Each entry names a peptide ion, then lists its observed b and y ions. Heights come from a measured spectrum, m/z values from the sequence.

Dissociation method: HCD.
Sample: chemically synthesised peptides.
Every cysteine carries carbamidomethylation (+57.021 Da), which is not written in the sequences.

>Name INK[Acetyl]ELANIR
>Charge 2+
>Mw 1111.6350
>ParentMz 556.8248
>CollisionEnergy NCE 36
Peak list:
715.41 | 100% y6
586.37 | 88% y5
885.52 | 70% y7
473.28 | 45% y4
999.56 | 32% y8
175.12 | 17% y1
398.24 | 16% b3
402.25 | 15% y3
228.13 | 13% b2
288.20 | 10% y2
443.26 | 5% y7(2+)
527.28 | 5% b4

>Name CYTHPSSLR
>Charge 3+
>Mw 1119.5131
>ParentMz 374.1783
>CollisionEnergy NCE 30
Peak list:
559.32 | 100% y5
462.27 | 39% y4
280.16 | 28% y5(2+)
348.69 | 14% y6(2+)
175.12 | 12% y1
375.24 | 11% y3
399.22 | 8% y7(2+)
480.75 | 5% y8(2+)
425.15 | 4% b3
696.38 | 4% y6
288.20 | 3% y2
324.10 | 3% b2

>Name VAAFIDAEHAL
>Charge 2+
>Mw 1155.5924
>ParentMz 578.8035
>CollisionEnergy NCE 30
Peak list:
171.11 | 100% b2
242.15 | 61% b3
655.30 | 56% y6
768.39 | 53% y7
986.49 | 42% y9
340.20 | 33% y3
915.46 | 32% y8
540.28 | 17% y5
1057.53 | 16% y10
132.10 | 15% y1
389.22 | 10% b4
469.24 | 8% y4
458.23 | 5% y8(2+)
203.14 | 4% y2
384.70 | 3% y7(2+)

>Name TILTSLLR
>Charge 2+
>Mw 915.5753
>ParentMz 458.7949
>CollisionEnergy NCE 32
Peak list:
702.45 | 100% y6
589.37 | 36% y5
215.14 | 27% b2
488.32 | 13% y4
175.12 | 5% y1
401.29 | 3% y3
288.20 | 2% y2
328.22 | 2% b3
815.53 | 2% y7

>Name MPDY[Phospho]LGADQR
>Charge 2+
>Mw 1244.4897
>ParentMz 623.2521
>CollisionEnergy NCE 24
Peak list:
557.73 | 100% y9(2+)
303.18 | 37% y2
943.33 | 26% b8
546.26 | 17% y5
1114.46 | 15% y9
1017.40 | 13% y8
659.35 | 11% y6
700.24 | 10% b5
587.16 | 9% b4
902.38 | 7% y7
175.12 | 6% y1
229.10 | 3% b2
344.13 | 3% b3
418.20 | 3% y3
489.24 | 3% y4
509.21 | 3% y8(2+)
757.26 | 3% b6
828.30 | 2% b7
1071.39 | 2% b9

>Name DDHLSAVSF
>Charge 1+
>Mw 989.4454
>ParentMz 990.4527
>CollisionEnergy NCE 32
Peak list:
368.12 | 100% b3
481.20 | 41% b4
568.24 | 35% b5
639.27 | 34% b6
738.34 | 22% b7
825.37 | 4% b8
253.12 | 2% y2
760.40 | 2% y7

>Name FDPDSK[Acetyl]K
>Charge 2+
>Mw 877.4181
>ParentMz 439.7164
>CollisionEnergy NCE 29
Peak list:
308.67 | 100% y5(2+)
616.33 | 87% y5
519.28 | 24% y4
263.10 | 22% b2
404.25 | 21% y3
731.36 | 6% y6
317.22 | 5% y2
147.11 | 2% y1
366.18 | 2% y6(2+)

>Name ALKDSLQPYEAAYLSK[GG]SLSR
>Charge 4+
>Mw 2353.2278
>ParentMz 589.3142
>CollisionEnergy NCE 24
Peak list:
799.91 | 100% y13(2+)
533.61 | 37% y13(3+)
628.37 | 23% b6
756.43 | 19% b7
378.72 | 17% b7(2+)
791.44 | 16% y6
669.85 | 12% y11(2+)
904.52 | 8% y7
1067.58 | 8% y8
462.27 | 7% y4
605.33 | 7% y10(2+)
704.40 | 6% y5
751.39 | 6% y12(2+)
185.13 | 5% b2
314.69 | 4% b6(2+)
515.28 | 4% b5
1138.62 | 4% y9
262.15 | 3% y2
396.22 | 3% y6(2+)
427.24 | 3% b8(2+)
569.81 | 3% y9(2+)
573.30 | 3% b10(2+)
724.04 | 3% y18(3+)
175.12 | 2% y1
375.24 | 2% y3
452.76 | 2% y7(2+)
1209.66 | 2% y10
428.25 | 1% b4

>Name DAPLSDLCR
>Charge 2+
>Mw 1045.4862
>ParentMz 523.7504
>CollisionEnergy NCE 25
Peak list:
430.72 | 100% y7(2+)
650.29 | 18% y5
860.43 | 9% y7
763.38 | 7% y6
187.07 | 3% b2
284.12 | 3% b3
563.26 | 3% y4
448.23 | 2% y3
466.24 | 1% y8(2+)

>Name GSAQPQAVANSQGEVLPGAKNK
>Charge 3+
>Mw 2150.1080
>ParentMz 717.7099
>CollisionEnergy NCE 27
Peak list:
904.49 | 100% y18(2+)
614.36 | 31% y6
344.16 | 13% b4
706.88 | 7% y14(2+)
791.93 | 7% y16(2+)
727.45 | 6% y7
756.41 | 6% y15(2+)
1012.58 | 5% y10
216.10 | 4% b3
855.96 | 4% y17(2+)
307.68 | 3% y6(2+)
826.51 | 3% y8
1412.75 | 3% y14
145.06 | 2% b2
261.16 | 2% y2
671.36 | 2% y13(2+)
739.37 | 2% b8
968.52 | 2% y19(2+)
1227.67 | 2% y12
1341.71 | 2% y13
389.25 | 1% y3
517.31 | 1% y5
1511.82 | 1% y15

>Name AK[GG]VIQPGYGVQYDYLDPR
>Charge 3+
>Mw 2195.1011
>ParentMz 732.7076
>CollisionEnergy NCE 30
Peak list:
272.17 | 100% y2
941.44 | 56% y7
778.37 | 41% y6
1069.49 | 39% y8
654.39 | 37% b5
663.35 | 27% y5
771.86 | 26% y13(2+)
1028.55 | 20% b9
808.47 | 16% b7
500.28 | 14% y4
1225.58 | 14% y10
387.20 | 12% y3
413.25 | 11% b3
526.33 | 10% b4
314.18 | 8% b2
1127.62 | 8% b10
514.78 | 7% b9(2+)
175.12 | 6% y1
971.53 | 6% b8
1388.65 | 4% y11
404.74 | 3% b7(2+)

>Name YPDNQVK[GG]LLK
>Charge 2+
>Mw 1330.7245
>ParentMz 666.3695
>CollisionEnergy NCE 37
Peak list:
1071.62 | 100% y8
615.42 | 91% y4
147.11 | 87% y1
260.20 | 62% y2
584.84 | 62% y9(2+)
956.59 | 53% y7
714.49 | 50% y5
373.28 | 33% y3
842.55 | 29% y6
1168.67 | 26% y9
717.32 | 21% b6
261.12 | 17% b2
376.15 | 17% b3
618.25 | 17% b5
490.19 | 15% b4
959.46 | 9% b7

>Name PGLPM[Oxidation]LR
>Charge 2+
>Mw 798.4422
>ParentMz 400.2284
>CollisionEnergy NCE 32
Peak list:
155.08 | 100% b2
532.29 | 61% y4
702.40 | 32% y6
268.17 | 15% b3
266.65 | 9% y4(2+)
175.12 | 8% y1
645.38 | 7% y5
288.20 | 4% y2
435.24 | 3% y3

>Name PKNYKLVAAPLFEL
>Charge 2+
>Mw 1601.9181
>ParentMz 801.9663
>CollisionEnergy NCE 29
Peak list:
985.58 | 100% b9
618.35 | 80% y5
671.90 | 65% b12(2+)
598.36 | 61% b11(2+)
736.42 | 56% b13(2+)
1195.72 | 48% b11
541.82 | 46% b10(2+)
843.51 | 40% b7
914.55 | 34% b8
744.44 | 31% b6
132.10 | 28% y1
226.15 | 27% b2
1342.79 | 27% b12
408.21 | 26% y3
689.39 | 26% y6
631.36 | 24% b5
493.30 | 21% b9(2+)
760.42 | 15% y7
340.20 | 14% b3
1377.78 | 13% y12
261.14 | 12% y2